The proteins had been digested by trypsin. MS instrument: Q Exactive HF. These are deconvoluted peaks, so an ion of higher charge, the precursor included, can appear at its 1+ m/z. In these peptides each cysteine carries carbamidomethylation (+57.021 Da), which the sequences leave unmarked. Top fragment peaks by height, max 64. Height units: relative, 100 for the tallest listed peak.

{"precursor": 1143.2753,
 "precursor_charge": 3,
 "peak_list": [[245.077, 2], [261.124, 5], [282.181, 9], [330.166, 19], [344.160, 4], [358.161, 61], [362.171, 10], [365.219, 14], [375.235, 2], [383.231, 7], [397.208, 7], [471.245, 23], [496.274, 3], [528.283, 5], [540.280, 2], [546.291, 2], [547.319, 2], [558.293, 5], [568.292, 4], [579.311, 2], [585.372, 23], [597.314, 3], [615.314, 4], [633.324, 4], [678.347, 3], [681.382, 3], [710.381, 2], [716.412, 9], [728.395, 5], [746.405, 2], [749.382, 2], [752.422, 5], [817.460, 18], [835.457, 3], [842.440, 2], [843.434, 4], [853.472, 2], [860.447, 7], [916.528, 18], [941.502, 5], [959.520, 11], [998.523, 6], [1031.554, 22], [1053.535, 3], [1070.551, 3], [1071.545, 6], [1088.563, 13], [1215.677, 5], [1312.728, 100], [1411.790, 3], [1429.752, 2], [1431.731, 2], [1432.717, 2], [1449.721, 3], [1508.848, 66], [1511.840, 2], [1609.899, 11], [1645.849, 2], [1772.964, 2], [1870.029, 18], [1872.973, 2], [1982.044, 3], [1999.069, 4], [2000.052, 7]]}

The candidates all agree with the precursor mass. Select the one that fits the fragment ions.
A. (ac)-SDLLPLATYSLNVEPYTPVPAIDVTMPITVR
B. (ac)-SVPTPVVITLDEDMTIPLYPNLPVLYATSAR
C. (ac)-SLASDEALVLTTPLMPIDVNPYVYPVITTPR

Candidate A: (ac)-SDLLPLATYSLNVEPYTPVPAIDVTMPITVR.

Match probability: 0.99
Ion assignments:
- y3, 375.235
- y5, 585.372
- y6, 716.412
- y7, 817.460
- y8, 916.528
- y9, 1031.554
- y11, 1215.677
- y12, 1312.728
- y13, 1411.790
- y14, 1508.848
- y15, 1609.899
- y16, 1772.964
- y17, 1870.029
- y18, 1999.069
- b2, 245.077
- b3, 358.161
- b4, 471.245
- b5, 568.292
- b6, 681.382
- b7, 752.422
- b8, 853.472
- b13, 1429.752
- y18-NH3, 1982.044
- b8-H2O, 835.457
- b9-H2O, 998.523
- a3, 330.166
- int. PY, 261.124
- int. PLA, 282.181
- int. PYT-H2O, 344.160
- int. PYT, 362.171
- int. PVPA, 365.219
- int. PLAT, 383.231
- int. PAID, 397.208
- int. PAIDV, 496.274
- int. PLATY, 546.291
- int. PYTPV, 558.293
- int. PLATYS, 633.324